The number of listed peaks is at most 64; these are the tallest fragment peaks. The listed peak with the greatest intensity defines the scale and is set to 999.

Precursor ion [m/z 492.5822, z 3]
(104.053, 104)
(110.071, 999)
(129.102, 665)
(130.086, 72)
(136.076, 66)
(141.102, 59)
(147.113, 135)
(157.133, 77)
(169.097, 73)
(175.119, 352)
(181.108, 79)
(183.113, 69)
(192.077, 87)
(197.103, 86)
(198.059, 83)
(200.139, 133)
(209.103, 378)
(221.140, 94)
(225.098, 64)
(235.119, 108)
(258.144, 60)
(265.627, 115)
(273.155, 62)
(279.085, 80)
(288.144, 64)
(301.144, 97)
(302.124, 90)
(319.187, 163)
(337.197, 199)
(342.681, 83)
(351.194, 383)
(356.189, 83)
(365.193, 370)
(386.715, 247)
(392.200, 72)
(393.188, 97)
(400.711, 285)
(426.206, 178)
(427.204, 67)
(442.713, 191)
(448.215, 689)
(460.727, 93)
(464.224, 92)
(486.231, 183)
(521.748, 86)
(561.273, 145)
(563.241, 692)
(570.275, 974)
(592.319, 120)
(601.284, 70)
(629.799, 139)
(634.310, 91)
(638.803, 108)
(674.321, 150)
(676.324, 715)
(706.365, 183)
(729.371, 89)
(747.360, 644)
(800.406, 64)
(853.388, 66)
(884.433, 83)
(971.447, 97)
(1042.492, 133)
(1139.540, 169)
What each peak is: 175.12: y1 +R, 448.22: y4 +GSE, 563.24: y5 +D, 676.32: y6 +I, 747.36: y7 +A, 442.71: y8 2+ +H, 971.45: y9 +S, 486.23: y9 2+, 1042.49: y10 +A, 521.75: y10 2+, 1139.54: y11 +P, 570.28: y11 2+, 638.80: y12 2+ +H, 426.21: y12 3+, 674.32: y13 2+ +A, 200.14: b2 +KA, 337.20: b3 +H, 592.32: b6 +PAS, 729.37: b7 +H, 365.19: b7 2+, 400.71: b8 2+ +A, 561.27: y11-H2O 2+, 629.80: y12-H2O 2+, 183.11: b2-NH3, 319.19: b3-H2O, 356.19: b7-H2O 2+, 392.20: b8-NH3 2+, 141.10: int(PA-CO), 169.10: int(PA), 181.11: int(AH-CO), 197.10: int(SH-CO), 209.10: int(AH), 225.10: int(SH), 235.12: int(HP), 393.19: int(HPAS), 464.22: int(PASHA), 110.07: imm H
Candidates:
* KAHPASHAIDGSER	high
Mods: none
Chemical formula: C61H98N22O21
Monoisotopic mass: 1474.7277 Da
Error: -2.0 ppm
Matched intensity: 73%
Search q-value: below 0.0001
Taxon: Mus musculus

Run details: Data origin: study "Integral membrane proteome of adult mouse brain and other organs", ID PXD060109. Source species: Mus musculus. Conditions of this sample: genotype: wild type; material: lung; extract: integral membrane fraction (carbonate-extracted); time: adult. The proteins underwent trypsin digestion.